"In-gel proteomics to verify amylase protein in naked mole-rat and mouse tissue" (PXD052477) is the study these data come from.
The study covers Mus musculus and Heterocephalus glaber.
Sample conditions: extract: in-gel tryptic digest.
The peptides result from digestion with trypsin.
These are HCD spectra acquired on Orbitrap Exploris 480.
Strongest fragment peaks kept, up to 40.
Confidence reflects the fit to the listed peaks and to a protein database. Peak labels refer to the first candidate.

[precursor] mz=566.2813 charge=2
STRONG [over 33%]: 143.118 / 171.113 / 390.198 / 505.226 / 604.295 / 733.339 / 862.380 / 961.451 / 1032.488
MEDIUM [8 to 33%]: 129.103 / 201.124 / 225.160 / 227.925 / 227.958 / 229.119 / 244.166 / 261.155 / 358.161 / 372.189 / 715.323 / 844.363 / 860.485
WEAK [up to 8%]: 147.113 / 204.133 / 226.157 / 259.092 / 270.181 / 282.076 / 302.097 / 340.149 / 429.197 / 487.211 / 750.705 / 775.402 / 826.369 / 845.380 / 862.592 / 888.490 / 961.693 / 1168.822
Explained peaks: y_1 +K at 147.113; y_2 +G at 204.133; y_3 +G at 261.155; y_4 +E at 390.198; y_5 +D at 505.226; y_6 +V at 604.295; y_7 +E at 733.339; y_8 +E at 862.380; y_9 +V at 961.451; y_10 +A at 1032.488; b_2 +VA at 171.113; b_3 +V at 270.181; y_1-H2O at 129.103; y_4-H2O at 372.189; y_5-H2O at 487.211; y_7-H2O at 715.323; y_8-H2O at 844.363; a_2 at 143.118; internal VE-CO at 201.124; internal VE at 229.119; internal EE at 259.092; internal DEG at 302.097; internal VEE-H2O at 340.149; internal VEE at 358.161; internal AVEE at 429.197
Best hit: VAVEEVDEGGK (prob. 99%)
Precursor mass error: +2.2 ppm
Explained intensity: 86%
Bonds covered: 10 of 10
Neutral mass: 1130.548 Da